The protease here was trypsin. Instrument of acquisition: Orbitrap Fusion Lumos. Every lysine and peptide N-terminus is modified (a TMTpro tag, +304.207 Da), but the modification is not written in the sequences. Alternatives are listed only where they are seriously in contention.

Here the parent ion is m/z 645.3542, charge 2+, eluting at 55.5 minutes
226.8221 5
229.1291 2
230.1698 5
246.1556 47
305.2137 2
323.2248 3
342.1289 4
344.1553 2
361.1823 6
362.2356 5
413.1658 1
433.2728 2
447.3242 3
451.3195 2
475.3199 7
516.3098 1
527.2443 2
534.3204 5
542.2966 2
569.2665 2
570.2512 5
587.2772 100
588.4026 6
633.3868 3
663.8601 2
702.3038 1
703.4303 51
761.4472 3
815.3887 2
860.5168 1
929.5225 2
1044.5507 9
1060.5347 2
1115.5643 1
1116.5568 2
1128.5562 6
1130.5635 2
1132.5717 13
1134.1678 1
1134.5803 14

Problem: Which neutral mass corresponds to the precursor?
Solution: Evaluating 2 × (m/z − 1.00728) gives 1288.694 Da.

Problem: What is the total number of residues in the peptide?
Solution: Residues: 9.

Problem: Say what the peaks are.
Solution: 587.28 y5, 703.43 b4, 246.16 y2, 1044.55 b7, 475.32 b2, 361.18 y3, 588.40 b3, 362.24 b1, 570.25 y5-17, 342.13 internal DPE, 447.32 a2, 305.21 intact tag, 229.13 y2-17, 344.16 y3-17, 569.27 y5-18, 929.52 b6, 815.39 y7, 702.30 y6, 413.17 internal PEDA

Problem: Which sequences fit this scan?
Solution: GILDPEDAR, probability 99%

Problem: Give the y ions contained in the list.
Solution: y2, y3, y5, y6 and y7.

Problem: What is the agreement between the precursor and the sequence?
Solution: Calculated m/z 645.3547 implies an error of -0.7 ppm.

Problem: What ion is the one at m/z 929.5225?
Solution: That peak, m/z 929.5225, is b6: the first 6 residues (GILDPE), charge 1+.

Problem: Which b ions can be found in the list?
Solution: b1, b2, b3, b4, b6 and b7.